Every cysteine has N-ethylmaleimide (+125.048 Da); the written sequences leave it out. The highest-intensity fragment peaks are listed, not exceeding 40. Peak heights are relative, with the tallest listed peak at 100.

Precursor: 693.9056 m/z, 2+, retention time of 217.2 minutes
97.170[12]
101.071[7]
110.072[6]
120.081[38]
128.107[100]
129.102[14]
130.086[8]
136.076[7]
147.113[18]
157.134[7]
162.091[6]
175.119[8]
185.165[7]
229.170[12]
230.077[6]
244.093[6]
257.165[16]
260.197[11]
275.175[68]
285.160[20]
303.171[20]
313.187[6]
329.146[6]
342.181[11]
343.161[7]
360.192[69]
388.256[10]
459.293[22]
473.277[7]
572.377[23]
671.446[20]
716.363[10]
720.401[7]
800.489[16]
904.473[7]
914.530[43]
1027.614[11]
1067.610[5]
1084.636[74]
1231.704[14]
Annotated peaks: {"147.113": "y1 +K", "260.197": "y2 +I", "388.256": "y3 +Q", "459.293": "y4 +A", "572.377": "y5 +L", "671.446": "y6 +V", "800.489": "y7 +E", "914.530": "y8 +N", "1027.614": "y9 +L", "1084.636": "y10 +G", "1231.704": "y11 +F", "303.171": "b2 +[Acetyl]-IF", "360.192": "b3 +G", "473.277": "b4 +L", "716.363": "b6 +NE", "129.102": "y1-H2O", "130.086": "y1-NH3", "1067.610": "y10-NH3", "285.160": "b2-H2O", "342.181": "b3-H2O", "128.107": "a1", "275.175": "a2", "244.093": "internal-NE", "313.187": "internal-LAQ", "343.161": "internal-NEV", "101.071": "Imm-Q", "120.081": "Imm-F"}
Leading candidate: [Acetyl]-IFGLNEVLAQIK
Confidence in the match: 80%

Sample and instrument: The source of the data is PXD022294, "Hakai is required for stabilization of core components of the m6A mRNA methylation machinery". Organism: Drosophila melanogaster. Conditions of this sample: strain: S2R+; material: cells; genotype: control knockdown (lacZ dsRNA). The digest was prepared with trypsin. The mass spectrometer used was Q Exactive Plus, with HCD as the fragmentation method.